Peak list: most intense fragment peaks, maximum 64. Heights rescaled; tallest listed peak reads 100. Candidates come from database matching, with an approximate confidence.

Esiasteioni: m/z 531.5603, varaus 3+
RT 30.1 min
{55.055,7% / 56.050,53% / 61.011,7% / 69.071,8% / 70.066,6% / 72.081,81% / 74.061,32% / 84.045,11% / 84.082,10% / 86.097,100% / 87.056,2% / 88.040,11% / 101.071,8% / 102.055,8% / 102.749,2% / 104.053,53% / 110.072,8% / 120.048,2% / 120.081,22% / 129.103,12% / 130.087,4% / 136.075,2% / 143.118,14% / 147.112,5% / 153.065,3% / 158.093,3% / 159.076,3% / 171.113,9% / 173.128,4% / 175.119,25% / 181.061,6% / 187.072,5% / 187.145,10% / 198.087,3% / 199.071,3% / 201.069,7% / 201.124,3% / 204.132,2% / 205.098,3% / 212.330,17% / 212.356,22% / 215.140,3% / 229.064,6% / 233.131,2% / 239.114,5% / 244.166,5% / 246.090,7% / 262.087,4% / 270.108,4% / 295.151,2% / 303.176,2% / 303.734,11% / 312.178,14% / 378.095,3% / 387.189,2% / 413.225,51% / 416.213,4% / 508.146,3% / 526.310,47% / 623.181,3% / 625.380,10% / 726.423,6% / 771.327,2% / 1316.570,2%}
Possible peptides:
1. MNM(ox)DDEDTVITHR - 95%
Molecular formula: C62H101N19O26S2 | Matched intensity: 64% | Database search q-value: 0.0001 | Species: Fructobacillus tropaeoli
Peak identities:
immonium V: 72.081
immonium T: 74.061
immonium E-H2O: 84.045
immonium L/I: 86.097
immonium N: 87.056
immonium D: 88.040
immonium E: 102.055
immonium M: 104.053
immonium H: 110.072
y1-NH3: 158.093
TV-CO internal: 173.128
y1: 175.119
IT-CO internal: 187.145
TV internal: 201.124
IT internal: 215.140
b2-NH3: 229.064
TH internal: 239.114
b2: 246.090
NM(ox) internal: 262.087
y2-NH3: 295.151
y2: 312.178
M(ox)DD internal: 378.095
y3: 413.225
y4: 526.310
b5: 623.181
y5: 625.380
y6: 726.423

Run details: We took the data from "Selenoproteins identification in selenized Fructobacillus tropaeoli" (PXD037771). Species of origin: Fructobacillus tropaeoli. Sample conditions: strain: CRL 2034; material: cell-free extract; medium: MRSf; time: 24 h growth; extract: size-exclusion chromatography selenium peak fraction, trypsin digest. The peptides come from proteins digested with trypsin. The peptide ions were fragmented by HCD; the mass spectrometer was Q Exactive HF.